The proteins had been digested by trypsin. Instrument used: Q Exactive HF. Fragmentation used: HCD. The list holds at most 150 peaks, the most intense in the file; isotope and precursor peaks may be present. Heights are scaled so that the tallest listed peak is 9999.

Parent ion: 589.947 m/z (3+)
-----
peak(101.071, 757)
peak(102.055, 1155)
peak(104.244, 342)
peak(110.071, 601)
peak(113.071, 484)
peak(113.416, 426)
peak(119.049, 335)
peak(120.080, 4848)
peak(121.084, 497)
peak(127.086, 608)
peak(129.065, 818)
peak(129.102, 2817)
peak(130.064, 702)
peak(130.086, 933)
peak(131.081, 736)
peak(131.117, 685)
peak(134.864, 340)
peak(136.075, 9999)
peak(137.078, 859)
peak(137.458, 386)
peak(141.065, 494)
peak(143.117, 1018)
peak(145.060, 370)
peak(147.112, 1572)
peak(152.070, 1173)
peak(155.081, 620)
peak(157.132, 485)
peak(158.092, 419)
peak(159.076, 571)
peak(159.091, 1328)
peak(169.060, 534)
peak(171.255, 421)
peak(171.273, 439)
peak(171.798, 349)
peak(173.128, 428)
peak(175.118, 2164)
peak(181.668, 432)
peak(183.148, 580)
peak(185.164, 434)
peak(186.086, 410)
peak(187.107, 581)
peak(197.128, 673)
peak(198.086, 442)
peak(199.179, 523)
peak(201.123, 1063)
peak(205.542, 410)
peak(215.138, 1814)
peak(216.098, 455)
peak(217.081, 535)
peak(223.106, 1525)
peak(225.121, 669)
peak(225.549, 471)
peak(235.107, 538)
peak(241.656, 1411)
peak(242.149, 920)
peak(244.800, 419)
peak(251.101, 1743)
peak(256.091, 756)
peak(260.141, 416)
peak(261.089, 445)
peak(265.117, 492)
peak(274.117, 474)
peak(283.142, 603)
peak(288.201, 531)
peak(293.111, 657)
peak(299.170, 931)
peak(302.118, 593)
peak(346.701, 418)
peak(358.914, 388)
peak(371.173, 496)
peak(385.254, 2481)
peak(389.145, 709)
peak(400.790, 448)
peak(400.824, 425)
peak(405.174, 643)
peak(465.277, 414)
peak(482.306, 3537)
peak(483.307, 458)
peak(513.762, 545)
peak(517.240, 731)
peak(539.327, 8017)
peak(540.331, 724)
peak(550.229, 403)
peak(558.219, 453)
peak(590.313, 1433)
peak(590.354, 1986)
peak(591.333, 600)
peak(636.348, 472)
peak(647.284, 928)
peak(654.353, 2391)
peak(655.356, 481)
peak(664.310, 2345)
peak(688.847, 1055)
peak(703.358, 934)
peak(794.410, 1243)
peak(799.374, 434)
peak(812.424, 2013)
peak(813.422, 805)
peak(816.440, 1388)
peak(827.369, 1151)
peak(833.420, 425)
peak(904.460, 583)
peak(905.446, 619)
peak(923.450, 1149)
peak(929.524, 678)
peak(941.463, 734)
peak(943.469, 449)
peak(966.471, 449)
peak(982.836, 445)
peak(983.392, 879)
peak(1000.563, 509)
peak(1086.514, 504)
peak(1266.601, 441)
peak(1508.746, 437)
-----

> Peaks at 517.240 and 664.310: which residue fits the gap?
The gap is 147.070, which matches phenylalanine (F), residue mass 147.068.

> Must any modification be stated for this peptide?
Nope.

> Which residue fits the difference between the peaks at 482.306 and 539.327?
The gap equals 57.021 and corresponds to glycine (G), which has a residue mass of 57.021.

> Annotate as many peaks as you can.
[(175.118, "y1"), (288.201, "y2"), (385.254, "y3"), (482.306, "y4"), (241.656, "y4(2+)"), (539.327, "y5"), (654.353, "y6"), (812.424, "y8"), (941.463, "y9"), (260.141, "b2"), (517.240, "b4"), (664.310, "b5"), (827.369, "b6"), (158.092, "y1-17"), (465.277, "y4-17"), (636.348, "y6-18"), (794.410, "y8-18"), (923.450, "y9-18"), (1086.514, "y10-18"), (371.173, "b3-18"), (647.284, "b5-17"), (799.374, "a6"), (127.086, "internal GP-28"), (131.081, "internal GT-28"), (141.065, "internal GT-18"), (155.081, "internal GP"), (159.076, "internal GT"), (217.081, "internal TD"), (261.089, "internal ME"), (265.117, "internal YE-28"), (293.111, "internal YE"), (389.145, "internal MEQ"), (405.174, "internal EQF"), (101.071, "imm(Q)"), (102.055, "imm(E)"), (120.080, "imm(F)"), (136.075, "imm(Y)"), (121.084, "imm(F) 13C"), (137.078, "imm(Y) 13C"), (483.307, "y4 13C"), (540.331, "y5 13C"), (655.356, "y6 13C"), (813.422, "y8 13C")]

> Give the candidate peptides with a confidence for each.
KMEQFYEGTDGPPLR - fairly confident, 90%

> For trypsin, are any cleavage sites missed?
The missed-cleavage count is 1, with no cut after K1.

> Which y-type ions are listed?
y1, y2, y3, y4, y5, y6, y8 and y9.

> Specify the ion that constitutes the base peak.
m/z 136.075 represents imm(Y), namely the immonium ion of tyrosine.

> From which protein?
Ribonuclease J (RNJ, Q84W56, Arabidopsis thaliana), residues 97 to 111; the same sequence is also encoded elsewhere (other genes: 1).